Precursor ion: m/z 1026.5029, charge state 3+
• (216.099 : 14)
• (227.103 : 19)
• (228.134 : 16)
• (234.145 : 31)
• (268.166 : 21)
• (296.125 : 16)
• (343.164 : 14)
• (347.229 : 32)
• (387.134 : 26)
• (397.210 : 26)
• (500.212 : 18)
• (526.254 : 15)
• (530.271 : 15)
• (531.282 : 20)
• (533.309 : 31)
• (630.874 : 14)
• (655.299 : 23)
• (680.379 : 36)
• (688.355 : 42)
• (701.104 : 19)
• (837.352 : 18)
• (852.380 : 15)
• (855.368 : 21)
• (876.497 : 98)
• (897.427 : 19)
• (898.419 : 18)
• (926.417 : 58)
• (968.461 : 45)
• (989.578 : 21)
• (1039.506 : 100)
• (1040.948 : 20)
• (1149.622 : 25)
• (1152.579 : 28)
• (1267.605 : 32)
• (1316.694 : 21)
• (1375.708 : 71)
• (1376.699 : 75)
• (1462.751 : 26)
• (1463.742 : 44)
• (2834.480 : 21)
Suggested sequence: IPGLEEEEAALDGYQSPEC[Carbamidomethyl]LPVFWISK (0.99)
Chemical formula: C140H209N31O45S | Calculated mass: 3076.4740 Da | Mass error: +4.2 ppm | Intensity explained: 67% | Backbone bonds with an ion: 15 of 26 | Stretches of unproven order: I1-G3, L4-E8, G13-Q15, P17-E18, P21-V22, S26-K27
Annotation: 234.145 = y2, 347.229 = y3, 533.309 = y4, 680.379 = y5, 876.497 = y7, 989.578 = y8, 1149.622 = y9, 1375.708 = y11, 688.355 = y11²⁺, 1462.751 = y12, 268.166 = b3, 897.427 = b8, 968.461 = b9, 1039.506 = b10, 1152.579 = b11, 1267.605 = b12, 216.099 = internal QS, 227.103 = internal PE, 387.134 = internal PEC[Carbamidomethyl], 397.210 = internal PGLE, 526.254 = internal PGLEE, 655.299 = internal PGLEEE, 1463.742 = y12 isotope

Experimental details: Apparently 1 µg total protein injected on a Q Exactive with a 12 cm column at room temperature; acetic acid may have been used in extraction. Protein cleavage by trypsin. Fragmentation by HCD.